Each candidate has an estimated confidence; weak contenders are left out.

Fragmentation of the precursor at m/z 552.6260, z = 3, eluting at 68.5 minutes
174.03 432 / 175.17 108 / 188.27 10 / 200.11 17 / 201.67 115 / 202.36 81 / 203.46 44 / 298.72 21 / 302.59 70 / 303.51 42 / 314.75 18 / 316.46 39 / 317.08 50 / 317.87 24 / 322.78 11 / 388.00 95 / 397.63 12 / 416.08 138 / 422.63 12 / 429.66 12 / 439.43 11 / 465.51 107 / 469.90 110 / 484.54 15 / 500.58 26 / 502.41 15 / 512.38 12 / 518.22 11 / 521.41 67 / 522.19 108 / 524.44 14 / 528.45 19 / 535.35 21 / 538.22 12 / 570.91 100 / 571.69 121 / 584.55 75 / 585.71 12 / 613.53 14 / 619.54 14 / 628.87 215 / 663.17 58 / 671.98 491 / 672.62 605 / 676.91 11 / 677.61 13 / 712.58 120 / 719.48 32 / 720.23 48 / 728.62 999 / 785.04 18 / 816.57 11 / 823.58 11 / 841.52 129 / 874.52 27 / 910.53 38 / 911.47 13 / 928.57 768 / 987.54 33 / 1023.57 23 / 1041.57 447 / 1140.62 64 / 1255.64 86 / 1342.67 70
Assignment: SLISDVISEKDFFR
Estimated confidence: confident, 99%
Mods: none
Chemical formula: C75H118N18O24
Calculated mass: 1654.8566 Da
Precursor error: -0.3 ppm
Intensity explained: 54%
Cleavages seen: 8 of 13
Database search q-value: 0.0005
Measured neutral mass: 1654.856 Da
Order not fixed by the main ion series: S1-I3, D11-R14
Peak annotations:
mz,ion
521.41,y8 2+
570.91,y9 2+
584.55,y4
585.71,y4 13C
671.98,y11 2+
712.58,y5
719.48,y12-H2O 2+
728.62,y12 2+ or b7
841.52,y6
910.53,y7-H2O
911.47,y7-H2O 13C
928.57,y7
1023.57,y8-H2O
1041.57,y8
1140.62,y9
1255.64,y10
1342.67,y11

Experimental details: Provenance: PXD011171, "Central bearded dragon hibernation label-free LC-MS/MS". Sample: Pogona vitticeps. Proteolysis was carried out with trypsin. The instrument was Orbitrap Fusion Lumos. Fragment tolerance: 0.5 m/z.